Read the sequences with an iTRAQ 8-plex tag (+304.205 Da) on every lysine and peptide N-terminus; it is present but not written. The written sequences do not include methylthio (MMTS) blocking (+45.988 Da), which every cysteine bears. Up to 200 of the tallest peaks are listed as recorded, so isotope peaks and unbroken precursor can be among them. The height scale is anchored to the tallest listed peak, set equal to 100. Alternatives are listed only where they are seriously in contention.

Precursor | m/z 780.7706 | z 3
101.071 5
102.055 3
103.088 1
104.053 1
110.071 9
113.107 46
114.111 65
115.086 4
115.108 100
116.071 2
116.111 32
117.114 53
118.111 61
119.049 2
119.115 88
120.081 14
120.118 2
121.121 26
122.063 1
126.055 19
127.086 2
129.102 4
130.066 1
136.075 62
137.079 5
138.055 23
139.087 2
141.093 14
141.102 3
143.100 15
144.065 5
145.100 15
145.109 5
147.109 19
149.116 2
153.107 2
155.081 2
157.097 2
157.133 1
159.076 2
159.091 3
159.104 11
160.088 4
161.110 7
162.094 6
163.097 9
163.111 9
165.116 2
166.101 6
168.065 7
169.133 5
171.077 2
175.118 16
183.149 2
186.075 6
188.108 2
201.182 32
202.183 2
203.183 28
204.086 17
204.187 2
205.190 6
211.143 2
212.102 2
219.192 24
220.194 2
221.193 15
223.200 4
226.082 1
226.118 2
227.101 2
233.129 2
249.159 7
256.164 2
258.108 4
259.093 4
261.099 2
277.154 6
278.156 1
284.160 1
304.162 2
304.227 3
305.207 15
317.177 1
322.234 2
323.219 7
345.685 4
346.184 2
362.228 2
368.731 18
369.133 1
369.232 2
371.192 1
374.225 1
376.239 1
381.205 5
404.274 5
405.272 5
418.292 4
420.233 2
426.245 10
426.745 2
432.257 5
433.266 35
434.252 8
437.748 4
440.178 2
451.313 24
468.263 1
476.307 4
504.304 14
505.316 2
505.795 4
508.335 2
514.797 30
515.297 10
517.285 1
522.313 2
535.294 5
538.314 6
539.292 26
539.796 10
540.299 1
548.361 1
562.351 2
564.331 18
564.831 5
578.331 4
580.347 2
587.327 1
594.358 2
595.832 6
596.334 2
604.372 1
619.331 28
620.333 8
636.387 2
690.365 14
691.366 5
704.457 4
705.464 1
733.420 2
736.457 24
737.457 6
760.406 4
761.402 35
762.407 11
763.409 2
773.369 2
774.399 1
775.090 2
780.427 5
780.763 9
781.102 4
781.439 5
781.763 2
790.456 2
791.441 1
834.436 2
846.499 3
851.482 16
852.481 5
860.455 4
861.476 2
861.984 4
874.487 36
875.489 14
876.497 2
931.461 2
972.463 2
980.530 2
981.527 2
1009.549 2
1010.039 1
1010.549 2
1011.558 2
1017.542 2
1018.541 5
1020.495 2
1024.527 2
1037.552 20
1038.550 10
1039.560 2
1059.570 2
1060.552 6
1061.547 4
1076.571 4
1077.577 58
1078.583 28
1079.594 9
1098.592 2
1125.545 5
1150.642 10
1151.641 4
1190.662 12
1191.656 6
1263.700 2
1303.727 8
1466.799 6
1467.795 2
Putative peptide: QAN[+0.9840]AAIYLLPEN[+0.9840]KER (almost certain, 99%)
Share of listed intensity explained: 64%
Bonds covered: 14 of 14
Precursor neutral mass: 2339.290 Da
Stretches of unproven order: none
Fragment ions: 115.11 reporter ion, 119.12 reporter ion, 114.11 reporter ion, 136.08 imm Y, 118.11 reporter ion, 1077.58 y(6), 117.11 reporter ion, 113.11 reporter ion, 874.49 b(6), 761.40 b(5), 433.27 b(1), 116.11 reporter ion, 619.33 b(3), 1078.58 y(6) iso1, 539.29 y(6)(2+), 121.12 reporter ion, 736.46 y(3), 1037.55 b(7), 368.73 y(3)(2+), 175.12 y(1), 851.48 y(4), 875.49 b(6) iso1, 690.37 b(4), 504.30 b(2), 1190.66 y(7), 762.41 b(5) iso1, 1150.64 b(8), 426.25 y(4)(2+), 539.80 y(6)(2+) iso1, 1038.55 b(7) iso1, 1079.59 y(6) iso2, 780.76 prec(3+), 620.33 b(3) iso1, 1303.73 y(8), 249.16 internal-IY-CO, 1466.80 y(9), 595.83 y(7)(2+), 1191.66 y(7) iso1, 1060.55 y(6)-NH3, 737.46 y(3) iso1, 277.15 internal-IY, 405.27 a(1), 781.44 prec(3+) iso2, 691.37 b(4) iso1, 852.48 y(4) iso1, 101.07 imm Q, 137.08 imm Y iso1, 781.10 prec(3+) iso1, 476.31 a(2), 258.11 internal-AN[+0.9840]A, 1151.64 b(8) iso1, 1061.55 y(6)-NH3 iso1, 861.98 y(12)(2+) iso1, 102.06 imm E, 227.10 internal-PE, 211.14 internal-LP, 1009.55 a(7), 790.46 y(10)(2+), 256.16 internal-AAI, 1010.55 a(7) iso1, 120.12 reporter ion, 861.48 y(12)(2+), 369.23 y(3)(2+) iso1, 1467.80 y(9) iso1, 1263.70 b(9), 876.50 b(6) iso2, 775.09 prec-NH3(3+), 1059.57 y(6)-H2O, 763.41 b(5) iso2, 1039.56 b(7) iso2, 980.53 y(5), 183.15 internal-LP-CO, 426.75 y(4)(2+) iso1, 1011.56 a(7) iso2, 596.33 y(7)(2+) iso1, 304.16 y(2), 371.19 internal-N[+0.9840]AAI, 587.33 y(7)-NH3(2+), 540.30 y(6)(2+) iso2, 278.16 internal-IY iso1

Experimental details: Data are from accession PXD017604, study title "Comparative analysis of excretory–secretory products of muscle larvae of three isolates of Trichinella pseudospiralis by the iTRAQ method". The sample comes from Trichinella pseudospiralis. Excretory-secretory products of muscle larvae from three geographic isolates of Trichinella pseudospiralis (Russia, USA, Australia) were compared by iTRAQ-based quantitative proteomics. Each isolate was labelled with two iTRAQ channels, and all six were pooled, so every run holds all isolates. Recorded for this sample: material: excretory-secretory products of muscle larvae; time: muscle larva stage; isolates mixed: USA, Australia, Russia (2 channels each). The protein sample was treated with trypsin for digestion. The mass spectrometer used for acquisition was Q Exactive.